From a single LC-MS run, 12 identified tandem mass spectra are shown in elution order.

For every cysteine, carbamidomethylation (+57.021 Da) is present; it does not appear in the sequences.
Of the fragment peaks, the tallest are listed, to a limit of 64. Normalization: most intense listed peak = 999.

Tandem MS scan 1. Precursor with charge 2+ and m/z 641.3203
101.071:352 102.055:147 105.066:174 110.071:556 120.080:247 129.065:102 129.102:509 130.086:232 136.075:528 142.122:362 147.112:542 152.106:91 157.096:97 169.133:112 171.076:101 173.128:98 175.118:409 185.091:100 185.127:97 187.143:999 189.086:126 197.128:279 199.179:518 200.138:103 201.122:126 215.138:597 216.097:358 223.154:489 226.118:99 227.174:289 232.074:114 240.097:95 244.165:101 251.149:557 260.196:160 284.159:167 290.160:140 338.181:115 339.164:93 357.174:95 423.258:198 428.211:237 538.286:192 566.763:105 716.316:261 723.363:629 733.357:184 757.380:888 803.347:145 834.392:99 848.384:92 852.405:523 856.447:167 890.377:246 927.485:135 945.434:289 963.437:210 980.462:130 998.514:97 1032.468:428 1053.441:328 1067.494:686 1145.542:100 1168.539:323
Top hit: ITSQEGQDYLK
How sure: high
PTMs: none
Backbone bonds with an ion: 9 of 10
Taxon: Sparus aurata
Matched peaks: 101.071 = immonium Q, 102.055 = immonium E, 129.102 = y1-H2O, 130.086 = y1-NH3, 136.075 = immonium Y, 147.112 = y1, 187.143 = a2, 197.128 = b2-H2O, 215.138 = b2, 260.196 = y2, 284.159 = b3-H2O, 423.258 = y3, 538.286 = y4, 723.363 = y6, 834.392 = y7-H2O, 852.405 = y7, 963.437 = y8-NH3, 980.462 = y8, 1067.494 = y9, 1168.539 = y10

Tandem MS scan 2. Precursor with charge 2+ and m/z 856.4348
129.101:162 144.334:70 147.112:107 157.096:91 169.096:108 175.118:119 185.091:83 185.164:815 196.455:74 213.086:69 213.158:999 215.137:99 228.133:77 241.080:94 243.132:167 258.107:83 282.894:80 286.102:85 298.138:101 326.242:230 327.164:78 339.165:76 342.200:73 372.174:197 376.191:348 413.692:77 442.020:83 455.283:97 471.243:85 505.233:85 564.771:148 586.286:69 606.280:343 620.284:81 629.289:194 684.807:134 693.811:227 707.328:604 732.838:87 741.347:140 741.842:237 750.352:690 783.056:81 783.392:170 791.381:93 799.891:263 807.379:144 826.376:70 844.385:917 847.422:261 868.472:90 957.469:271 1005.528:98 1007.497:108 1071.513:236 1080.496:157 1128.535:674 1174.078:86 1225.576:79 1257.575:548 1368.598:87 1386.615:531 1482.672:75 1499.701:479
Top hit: IVLEEGNLHTTEGSGR
How sure: high
PTMs: none
Backbone bonds with an ion: 13 of 15
Taxon: Sparus aurata
Matched peaks: 175.118 = y1, 185.164 = a2, 213.158 = b2, 215.137 = int(LE-CO), 228.133 = int(NL), 243.132 = int(LE), 326.242 = b3, 342.200 = int(VLE), 372.174 = int(LEE), 376.191 = y4, 413.692 = y8-H2O 2+, 455.283 = b4, 471.243 = int(VLEE), 505.233 = y5, 564.771 = y11 2+, 606.280 = y6, 620.284 = y12-H2O 2+, 629.289 = y12 2+, 684.807 = y13-H2O 2+, 693.811 = y13 2+, 707.328 = y7, 741.347 = y14-H2O 2+, 741.842 = y14-NH3 2+, 750.352 = y14 2+, 791.381 = y15-NH3 2+, 799.891 = y15 2+, 826.376 = y8-H2O, 844.385 = y8, 847.422 = parent-H2O 2+, 868.472 = b8, 957.469 = y9, 1005.528 = b9, 1071.513 = y10, 1128.535 = y11, 1257.575 = y12, 1368.598 = y13-H2O, 1386.615 = y13, 1482.672 = y14-NH3, 1499.701 = y14

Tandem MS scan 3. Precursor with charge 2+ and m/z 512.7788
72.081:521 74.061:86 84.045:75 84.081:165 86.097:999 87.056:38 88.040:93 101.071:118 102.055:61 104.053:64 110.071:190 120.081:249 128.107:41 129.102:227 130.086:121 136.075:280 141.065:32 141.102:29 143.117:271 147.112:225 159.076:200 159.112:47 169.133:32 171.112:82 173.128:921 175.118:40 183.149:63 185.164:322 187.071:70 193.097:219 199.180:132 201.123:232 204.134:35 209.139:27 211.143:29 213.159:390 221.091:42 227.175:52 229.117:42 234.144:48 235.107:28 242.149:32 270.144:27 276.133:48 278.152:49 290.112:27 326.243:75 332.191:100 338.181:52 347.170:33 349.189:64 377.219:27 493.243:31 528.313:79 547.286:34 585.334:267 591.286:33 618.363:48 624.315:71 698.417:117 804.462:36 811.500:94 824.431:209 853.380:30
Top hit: TVSLFQAMK
How sure: high
PTMs: none
Backbone bonds with an ion: 5 of 8
Taxon: Sparus aurata
Matched peaks: 72.081 = immonium V, 74.061 = a1, 84.045 = immonium Q-NH3, 84.081 = immonium K-NH3, 86.097 = immonium L/I, 101.071 = immonium Q, 104.053 = immonium M, 120.081 = immonium F, 129.102 = y1-H2O, 130.086 = y1-NH3, 147.112 = y1, 173.128 = a2, 201.123 = b2, 270.144 = b3-H2O, 276.133 = int(FQ), 278.152 = y2, 347.170 = int(FQA), 349.189 = y3, 624.315 = y5, 824.431 = y7
Likely interfering peptide: VLLIGPVGAGK (2+, m/z 512.33): 204.134 = y2, 213.159 = b2, 326.243 = b3, 332.191 = y4, 528.313 = y6, 585.334 = y7, 698.417 = y8, 811.500 = y9

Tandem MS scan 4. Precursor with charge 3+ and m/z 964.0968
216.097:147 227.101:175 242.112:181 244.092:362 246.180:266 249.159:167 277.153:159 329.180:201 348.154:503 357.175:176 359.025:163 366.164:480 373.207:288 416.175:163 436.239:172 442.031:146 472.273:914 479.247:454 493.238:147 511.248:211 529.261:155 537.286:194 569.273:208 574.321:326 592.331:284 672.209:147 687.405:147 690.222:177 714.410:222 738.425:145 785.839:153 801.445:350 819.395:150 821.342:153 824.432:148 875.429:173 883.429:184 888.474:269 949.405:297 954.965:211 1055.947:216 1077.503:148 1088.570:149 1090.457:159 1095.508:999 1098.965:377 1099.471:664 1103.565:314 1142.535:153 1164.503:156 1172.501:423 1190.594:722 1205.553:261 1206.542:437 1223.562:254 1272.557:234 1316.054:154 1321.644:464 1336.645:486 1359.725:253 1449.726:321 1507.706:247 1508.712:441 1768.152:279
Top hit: ATSSSLFSDDEDQWMSSQSSGGKPEVK
How sure: high
PTMs: none
Backbone bonds with an ion: 12 of 26
Taxon: Sparus aurata
Matched peaks: 242.112 = b3-H2O, 246.180 = y2, 416.175 = b5-H2O, 472.273 = y4, 529.261 = b6-H2O, 714.410 = y7, 801.445 = y8, 888.474 = y9, 1090.457 = y20-NH3 2+, 1098.965 = y20 2+, 1099.471 = y20 2+ 13C, 1103.565 = y11, 1172.501 = y21 2+, 1190.594 = y12, 1272.557 = y23 2+, 1321.644 = y13, 1507.706 = y14, 1508.712 = y14 13C

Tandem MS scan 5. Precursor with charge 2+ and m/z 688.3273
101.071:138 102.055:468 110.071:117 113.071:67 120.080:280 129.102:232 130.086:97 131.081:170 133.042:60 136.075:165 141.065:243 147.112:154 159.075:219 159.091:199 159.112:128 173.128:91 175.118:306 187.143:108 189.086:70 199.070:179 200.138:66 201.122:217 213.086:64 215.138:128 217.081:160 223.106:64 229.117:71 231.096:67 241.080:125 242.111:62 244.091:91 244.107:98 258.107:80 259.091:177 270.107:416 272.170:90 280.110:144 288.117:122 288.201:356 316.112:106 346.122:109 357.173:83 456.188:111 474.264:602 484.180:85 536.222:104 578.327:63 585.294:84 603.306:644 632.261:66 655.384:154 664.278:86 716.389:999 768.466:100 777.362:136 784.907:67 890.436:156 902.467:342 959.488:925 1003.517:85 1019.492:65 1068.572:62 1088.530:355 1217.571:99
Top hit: ASEEGWLEGELR
How sure: high
PTMs: none
Backbone bonds with an ion: 9 of 11
Taxon: Sparus aurata
Matched peaks: 102.055 = immonium E, 131.081 = a2, 141.065 = b2-H2O, 159.075 = b2, 159.091 = immonium W, 175.118 = y1, 189.086 = int(SE-CO), 199.070 = int(SE-H2O), 217.081 = int(SE), 231.096 = int(EE-CO), 241.080 = int(EE-H2O), 244.107 = int(GW), 259.091 = int(EE), 270.107 = b3-H2O, 288.117 = b3, 288.201 = y2, 316.112 = int(EEG), 346.122 = int(SEE), 474.264 = y4, 585.294 = y5-H2O, 603.306 = y5, 716.389 = y6, 902.467 = y7, 959.488 = y8, 1088.530 = y9, 1217.571 = y10

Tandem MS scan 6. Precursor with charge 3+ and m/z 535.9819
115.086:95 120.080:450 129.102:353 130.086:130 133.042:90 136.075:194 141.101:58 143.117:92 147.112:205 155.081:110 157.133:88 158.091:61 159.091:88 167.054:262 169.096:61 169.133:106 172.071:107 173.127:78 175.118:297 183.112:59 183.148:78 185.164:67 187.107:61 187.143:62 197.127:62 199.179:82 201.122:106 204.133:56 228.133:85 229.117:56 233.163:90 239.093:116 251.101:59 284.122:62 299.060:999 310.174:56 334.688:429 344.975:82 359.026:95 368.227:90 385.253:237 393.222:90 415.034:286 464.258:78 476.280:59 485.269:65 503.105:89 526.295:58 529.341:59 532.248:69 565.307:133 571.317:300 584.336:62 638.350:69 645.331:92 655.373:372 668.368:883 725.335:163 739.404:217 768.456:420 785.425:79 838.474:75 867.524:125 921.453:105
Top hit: KENIVALVAPGEPLR
How sure: high
PTMs: none
Backbone bonds with an ion: 9 of 14
Taxon: Sparus aurata
Matched peaks: 158.091 = y1-NH3, 175.118 = y1, 284.122 = int(PGE), 334.688 = y6 2+, 368.227 = y3-NH3, 385.253 = y3, 476.280 = y9 2+, 485.269 = b4, 571.317 = y5, 584.336 = b5, 638.350 = b6-NH3, 655.373 = b6, 668.368 = y6, 739.404 = y7, 768.456 = b7, 838.474 = y8, 867.524 = b8

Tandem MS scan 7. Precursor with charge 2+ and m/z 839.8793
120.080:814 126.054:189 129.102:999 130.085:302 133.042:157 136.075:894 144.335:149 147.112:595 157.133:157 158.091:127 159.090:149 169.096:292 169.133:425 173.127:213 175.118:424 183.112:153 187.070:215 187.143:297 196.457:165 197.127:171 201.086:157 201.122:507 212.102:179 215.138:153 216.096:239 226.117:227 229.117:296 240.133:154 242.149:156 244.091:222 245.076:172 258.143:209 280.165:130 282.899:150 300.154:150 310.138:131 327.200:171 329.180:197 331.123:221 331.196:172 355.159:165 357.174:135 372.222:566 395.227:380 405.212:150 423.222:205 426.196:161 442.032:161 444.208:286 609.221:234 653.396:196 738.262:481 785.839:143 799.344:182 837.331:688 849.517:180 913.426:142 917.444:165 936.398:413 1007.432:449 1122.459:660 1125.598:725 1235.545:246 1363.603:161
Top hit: DLSGALDAVVECCNR
How sure: high
PTMs: only the fixed ones
Backbone bonds with an ion: 10 of 14
Taxon: Sparus aurata
Matched peaks: 133.042 = immonium C(cam), 158.091 = y1-NH3, 175.118 = y1, 201.122 = a2, 216.096 = int(SGA), 229.117 = b2, 240.133 = int(LSG-H2O), 242.149 = int(GAL), 258.143 = int(LSG), 300.154 = int(ALD), 329.180 = int(LSGA), 355.159 = b4-H2O, 357.174 = int(GALD), 426.196 = b5-H2O, 444.208 = b5, 609.221 = y4, 738.262 = y5, 837.331 = y6, 936.398 = y7, 1007.432 = y8, 1122.459 = y9, 1235.545 = y10, 1363.603 = y12

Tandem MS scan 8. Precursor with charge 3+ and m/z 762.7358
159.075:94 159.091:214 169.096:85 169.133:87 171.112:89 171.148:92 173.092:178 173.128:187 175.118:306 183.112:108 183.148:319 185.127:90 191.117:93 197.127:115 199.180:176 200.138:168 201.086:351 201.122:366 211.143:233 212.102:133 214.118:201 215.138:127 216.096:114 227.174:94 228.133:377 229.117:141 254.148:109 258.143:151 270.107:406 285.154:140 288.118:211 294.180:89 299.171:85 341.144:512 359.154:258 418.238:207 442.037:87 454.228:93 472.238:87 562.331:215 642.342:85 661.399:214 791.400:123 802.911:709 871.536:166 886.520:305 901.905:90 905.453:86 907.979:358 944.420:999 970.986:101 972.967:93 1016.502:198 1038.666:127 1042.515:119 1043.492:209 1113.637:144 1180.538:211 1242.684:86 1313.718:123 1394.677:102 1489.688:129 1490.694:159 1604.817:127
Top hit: AESAIPIPITLHVPCGPDGSVR
How sure: high
PTMs: only the fixed ones
Backbone bonds with an ion: 11 of 21
Taxon: Sparus aurata
Matched peaks: 159.075 = int(SA), 169.133 = int(VP-CO), 173.092 = a2, 175.118 = y1, 183.148 = int(IP-CO), 185.127 = int(AI), 197.127 = int(VP), 201.086 = b2, 211.143 = int(IP), 215.138 = int(IT), 270.107 = b3-H2O, 288.118 = b3, 341.144 = b4-H2O, 359.154 = b4, 418.238 = y4, 454.228 = b5-H2O, 472.238 = b5, 562.331 = int(PITLH), 661.399 = int(PITLHV), 802.911 = y15 2+, 907.979 = y17 2+, 944.420 = y9, 1043.492 = y10, 1180.538 = y11, 1394.677 = y13, 1604.817 = y15

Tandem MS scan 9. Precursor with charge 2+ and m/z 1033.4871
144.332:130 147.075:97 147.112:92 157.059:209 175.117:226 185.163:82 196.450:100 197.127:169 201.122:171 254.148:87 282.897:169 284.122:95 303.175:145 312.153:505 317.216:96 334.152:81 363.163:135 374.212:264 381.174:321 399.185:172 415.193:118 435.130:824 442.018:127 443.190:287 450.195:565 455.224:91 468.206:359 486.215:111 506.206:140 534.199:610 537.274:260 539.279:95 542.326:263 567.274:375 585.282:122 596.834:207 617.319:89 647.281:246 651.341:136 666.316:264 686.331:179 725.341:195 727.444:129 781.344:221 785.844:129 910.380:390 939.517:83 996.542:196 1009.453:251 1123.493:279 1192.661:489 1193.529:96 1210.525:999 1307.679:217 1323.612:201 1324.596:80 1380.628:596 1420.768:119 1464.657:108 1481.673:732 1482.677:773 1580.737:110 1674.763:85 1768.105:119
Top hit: [Gln->pyro-Glu]-QLSSSVTGLSNVEDEYAQR
How sure: high
PTMs: cyclisation to pyroglutamate on the N-terminus
Backbone bonds with an ion: 16 of 18
Taxon: Sparus aurata
Matched peaks: 175.117 = y1, 197.127 = a2, 201.122 = int(LS), 303.175 = y2, 312.153 = b3, 363.163 = int(YAQ), 374.212 = y3, 381.174 = b4-H2O, 399.185 = b4, 468.206 = b5-H2O, 486.215 = b5, 537.274 = y4, 567.274 = b6-H2O, 585.282 = b6, 666.316 = y5, 686.331 = b7, 725.341 = b8-H2O, 781.344 = y6, 910.380 = y7, 1009.453 = y8, 1123.493 = y9, 1210.525 = y10, 1323.612 = y11, 1380.628 = y12, 1464.657 = y13-NH3, 1481.673 = y13, 1482.677 = y13 13C, 1580.737 = y14

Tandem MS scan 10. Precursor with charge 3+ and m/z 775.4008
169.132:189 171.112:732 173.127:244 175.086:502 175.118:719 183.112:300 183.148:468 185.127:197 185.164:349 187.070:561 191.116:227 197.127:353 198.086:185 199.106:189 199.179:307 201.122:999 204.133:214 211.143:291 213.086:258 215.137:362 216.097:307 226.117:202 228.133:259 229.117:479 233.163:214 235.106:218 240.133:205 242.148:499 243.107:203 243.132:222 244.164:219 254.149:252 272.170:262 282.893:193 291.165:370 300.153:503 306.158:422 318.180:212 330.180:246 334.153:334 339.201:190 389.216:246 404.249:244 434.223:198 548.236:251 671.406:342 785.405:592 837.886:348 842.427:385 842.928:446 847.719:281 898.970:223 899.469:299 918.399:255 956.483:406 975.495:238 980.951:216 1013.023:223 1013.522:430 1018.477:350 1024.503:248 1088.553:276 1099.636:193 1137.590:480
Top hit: EGIIDINPDEEPLRSELLSGK
How sure: high
PTMs: none
Backbone bonds with an ion: 10 of 20
Taxon: Sparus aurata
Matched peaks: 187.070 = b2, 204.133 = y2, 291.165 = y3, 300.153 = b3, 404.249 = y4, 785.405 = y14 2+, 842.427 = y15 2+, 842.928 = y15 2+ 13C, 898.970 = y16 2+, 899.469 = y16 2+ 13C, 956.483 = y17 2+, 1013.023 = y18 2+, 1013.522 = y18 2+ 13C, 1099.636 = y10

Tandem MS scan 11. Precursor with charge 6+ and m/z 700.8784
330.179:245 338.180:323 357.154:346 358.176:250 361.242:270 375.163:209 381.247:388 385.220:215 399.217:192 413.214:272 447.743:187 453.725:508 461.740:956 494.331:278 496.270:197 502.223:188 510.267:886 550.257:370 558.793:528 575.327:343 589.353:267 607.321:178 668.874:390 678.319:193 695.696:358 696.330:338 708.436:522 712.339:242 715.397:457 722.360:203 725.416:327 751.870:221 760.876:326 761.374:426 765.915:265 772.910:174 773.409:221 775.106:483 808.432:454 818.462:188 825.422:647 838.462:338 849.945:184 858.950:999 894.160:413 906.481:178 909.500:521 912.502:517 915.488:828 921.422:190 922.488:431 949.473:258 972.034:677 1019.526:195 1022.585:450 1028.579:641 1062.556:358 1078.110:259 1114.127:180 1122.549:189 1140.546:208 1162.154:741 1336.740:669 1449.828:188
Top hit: YSPLHNLPPPPYSGPPYPAVLLLTADHDDRVVPLHTLK
How sure: high
PTMs: none
Backbone bonds with an ion: 19 of 37
Taxon: Sparus aurata
Matched peaks: 358.176 = int(PPY), 361.242 = y3, 381.247 = int(PAVL), 413.214 = b7 2+, 461.740 = b8 2+, 494.331 = int(PAVLL), 510.267 = b9 2+, 558.793 = b10 2+, 575.327 = int(PLHNL), 589.353 = y10 2+, 607.321 = b11 2+, 708.436 = y6, 712.339 = b6, 715.397 = y12 2+, 751.870 = b14-H2O 2+, 760.876 = b14 2+, 761.374 = b14 2+ 13C, 772.910 = y13 2+, 773.409 = y13 2+ 13C, 775.106 = y21 3+, 808.432 = y14 2+, 825.422 = b7, 849.945 = y15-H2O 2+, 858.950 = y15 2+, 894.160 = y24 3+, 906.481 = y16-H2O 2+, 915.488 = y16 2+, 972.034 = y17 2+, 1019.526 = b9, 1028.579 = y18 2+, 1078.110 = y19 2+, 1162.154 = y21 2+

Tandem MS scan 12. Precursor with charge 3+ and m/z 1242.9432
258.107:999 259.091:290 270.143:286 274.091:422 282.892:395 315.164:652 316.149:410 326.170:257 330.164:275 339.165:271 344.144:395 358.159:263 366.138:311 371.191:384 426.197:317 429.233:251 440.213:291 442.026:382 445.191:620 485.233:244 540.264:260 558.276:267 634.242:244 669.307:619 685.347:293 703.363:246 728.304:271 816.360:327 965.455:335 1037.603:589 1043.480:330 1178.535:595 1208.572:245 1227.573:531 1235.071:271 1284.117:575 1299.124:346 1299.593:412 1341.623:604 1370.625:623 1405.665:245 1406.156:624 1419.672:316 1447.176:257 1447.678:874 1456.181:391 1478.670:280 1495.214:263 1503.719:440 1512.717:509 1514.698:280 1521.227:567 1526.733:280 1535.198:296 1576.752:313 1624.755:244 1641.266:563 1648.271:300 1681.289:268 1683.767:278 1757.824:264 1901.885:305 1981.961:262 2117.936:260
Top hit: TIDDLEENLSTAKEENVGMHQVLDQTLQELNSL
How sure: fairly high
PTMs: none
Backbone bonds with an ion: 15 of 32
Taxon: Sparus aurata
Matched peaks: 258.107 = int(QE), 259.091 = int(EE), 315.164 = y3-H2O, 316.149 = y3-NH3, 330.164 = b3, 344.144 = int(IDD), 358.159 = int(DLE), 371.191 = int(LQE), 429.233 = y4-NH3, 445.191 = b4, 485.233 = int(QELN), 540.264 = b5-H2O, 558.276 = b5, 669.307 = b6-H2O, 685.347 = y6-H2O, 703.363 = y6, 816.360 = b7, 1043.480 = b9, 1227.573 = b22 2+, 1284.117 = b23 2+, 1299.124 = y23 2+, 1341.623 = b24 2+, 1405.665 = b25 2+, 1406.156 = b25 2+ 13C, 1447.176 = b26-H2O 2+, 1447.678 = b26-NH3 2+, 1456.181 = b26 2+, 1503.719 = b27-H2O 2+, 1512.717 = b27 2+, 1576.752 = b28 2+, 1641.266 = b29 2+, 1901.885 = b17

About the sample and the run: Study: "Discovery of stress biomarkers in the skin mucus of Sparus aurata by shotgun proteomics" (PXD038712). The sample derives from Sparus aurata. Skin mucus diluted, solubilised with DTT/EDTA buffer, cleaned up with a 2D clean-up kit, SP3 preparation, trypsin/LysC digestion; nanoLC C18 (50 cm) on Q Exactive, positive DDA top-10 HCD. Experimental condition: material: skin mucus; treatment: hypoxia. The sample was digested using trypsin. Acquired on Q Exactive.